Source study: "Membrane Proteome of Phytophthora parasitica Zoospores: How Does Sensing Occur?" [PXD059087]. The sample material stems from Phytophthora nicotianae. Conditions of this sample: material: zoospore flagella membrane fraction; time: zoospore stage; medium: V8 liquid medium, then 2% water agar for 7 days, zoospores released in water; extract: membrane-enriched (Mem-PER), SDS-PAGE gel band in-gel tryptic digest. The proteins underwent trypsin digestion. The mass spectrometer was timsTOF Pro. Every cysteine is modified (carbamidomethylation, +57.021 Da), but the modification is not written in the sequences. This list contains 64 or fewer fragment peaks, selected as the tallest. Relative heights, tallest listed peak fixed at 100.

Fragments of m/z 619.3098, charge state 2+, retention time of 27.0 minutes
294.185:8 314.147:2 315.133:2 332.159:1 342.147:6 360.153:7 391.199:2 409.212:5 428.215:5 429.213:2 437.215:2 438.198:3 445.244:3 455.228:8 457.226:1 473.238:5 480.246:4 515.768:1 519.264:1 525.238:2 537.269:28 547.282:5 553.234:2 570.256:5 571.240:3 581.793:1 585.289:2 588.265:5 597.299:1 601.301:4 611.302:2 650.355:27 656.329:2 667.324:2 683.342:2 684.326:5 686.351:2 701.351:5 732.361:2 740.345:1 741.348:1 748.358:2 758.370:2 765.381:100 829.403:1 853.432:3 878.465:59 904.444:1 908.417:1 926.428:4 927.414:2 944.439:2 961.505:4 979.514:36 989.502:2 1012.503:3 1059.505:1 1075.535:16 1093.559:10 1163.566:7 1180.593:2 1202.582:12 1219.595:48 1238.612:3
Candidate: GSNTLDLGADFK
How sure: 99%
Elemental formula: C53H84N14O20
Calculated mass: 1236.5986 Da
Share of listed intensity explained: 77%
Backbone bonds with an ion: 10 of 11
Precursor neutral mass: 1236.605 Da
Peptide ends: one end was not made by the enzyme
Peaks accounted for:
294.185 8 y2
314.147 2 ?
315.133 2 ?
332.159 1 a4
342.147 6 b4-18
360.153 7 b4
391.199 2 y3-18
409.212 5 y3
428.215 5 ?
429.213 2 ?
437.215 2 ?
438.198 3 ?
445.244 3 a5
455.228 8 b5-18
457.226 1 ?
473.238 5 b5
480.246 4 y4
515.768 1 ?
519.264 1 y5-18
525.238 2 ?
537.269 28 y5
547.282 5 y10^2
553.234 2 ?
570.256 5 b6-18
571.240 3 b6-17
581.793 1 y11-18^2
585.289 2 ?
588.265 5 b6
597.299 1 ?
601.301 4 ?
611.302 2 ?
650.355 27 y6
656.329 2 ?
667.324 2 ?
683.342 2 b7-18
684.326 5 b7-17
686.351 2 ?
701.351 5 b7
732.361 2 ?
740.345 1 ?
741.348 1 b8-17
748.358 2 y7-17
758.370 2 b8
765.381 100 y7
829.403 1 b9
853.432 3 ?
878.465 59 y8
904.444 1 ?
908.417 1 ?
926.428 4 b10-18
927.414 2 b10-17
944.439 2 b10
961.505 4 y9-18
979.514 36 y9
989.502 2 ?
1012.503 3 ?
1059.505 1 ?
1075.535 16 y10-18
1093.559 10 y10
1163.566 7 y11-17
1180.593 2 y11
1202.582 12 ?
1219.595 48 ?
1238.612 3 ?